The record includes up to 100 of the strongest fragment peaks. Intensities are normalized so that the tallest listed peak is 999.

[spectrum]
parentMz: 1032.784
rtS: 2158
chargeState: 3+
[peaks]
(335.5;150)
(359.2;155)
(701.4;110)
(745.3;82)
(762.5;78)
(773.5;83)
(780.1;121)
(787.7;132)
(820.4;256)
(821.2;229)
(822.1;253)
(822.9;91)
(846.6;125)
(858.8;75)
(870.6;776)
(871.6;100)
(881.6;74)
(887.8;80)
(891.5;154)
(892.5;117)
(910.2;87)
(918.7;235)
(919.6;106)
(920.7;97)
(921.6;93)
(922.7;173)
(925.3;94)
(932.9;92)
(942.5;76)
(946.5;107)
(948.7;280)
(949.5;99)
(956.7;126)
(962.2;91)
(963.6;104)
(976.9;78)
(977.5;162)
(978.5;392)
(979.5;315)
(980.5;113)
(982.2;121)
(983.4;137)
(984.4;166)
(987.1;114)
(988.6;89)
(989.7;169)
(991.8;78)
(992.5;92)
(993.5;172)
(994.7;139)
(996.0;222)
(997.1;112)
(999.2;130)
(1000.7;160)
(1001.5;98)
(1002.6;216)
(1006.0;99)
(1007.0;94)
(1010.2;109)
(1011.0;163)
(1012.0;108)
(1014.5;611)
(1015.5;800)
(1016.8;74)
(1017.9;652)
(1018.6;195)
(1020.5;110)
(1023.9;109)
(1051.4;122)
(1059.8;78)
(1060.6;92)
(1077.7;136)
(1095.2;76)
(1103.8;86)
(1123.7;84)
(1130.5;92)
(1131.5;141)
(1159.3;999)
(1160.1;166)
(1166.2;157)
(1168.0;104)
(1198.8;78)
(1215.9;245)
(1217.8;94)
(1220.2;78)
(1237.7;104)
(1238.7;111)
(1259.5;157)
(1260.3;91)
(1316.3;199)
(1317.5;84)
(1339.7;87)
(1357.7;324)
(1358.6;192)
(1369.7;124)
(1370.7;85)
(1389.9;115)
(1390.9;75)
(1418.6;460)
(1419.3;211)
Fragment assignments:
359.2 → y3 +PSR
820.4 → y7
891.5 → y8 +A
978.5 → y9 +S
1077.7 → y10 +V
1237.7 → y11 +C[Carbamidomethyl]
822.1 → y15^2
870.6 → y16^2 +P
948.7 → y17^2 +R
1159.3 → y21^2
1215.9 → y22^2 +I
1316.3 → y24^2 +NS
1389.9 → y25^2 +F
1357.7 → b12
1103.8 → b20^2
1369.7 → b25^2
762.5 → b7-H2O
1418.6 → y26^2 or b26^2
1358.6 → b12 isotope
Sequence: TC[Carbamidomethyl]GFNSIGC[Carbamidomethyl]GFRPGNFSC[Carbamidomethyl]VSAC[Trioxidation]GPRPSR (confidence 0.80)
Precursor neutral mass: 3095.330 Da

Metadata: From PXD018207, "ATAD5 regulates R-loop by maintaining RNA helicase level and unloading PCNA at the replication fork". The biological material was derived from Homo sapiens. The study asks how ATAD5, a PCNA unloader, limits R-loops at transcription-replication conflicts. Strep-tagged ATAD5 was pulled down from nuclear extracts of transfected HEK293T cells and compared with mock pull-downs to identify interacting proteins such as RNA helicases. Enzymatic digestion was performed using trypsin. Acquired on Orbitrap Fusion Lumos with CID. Fragment m/z values are accurate only to about 0.5.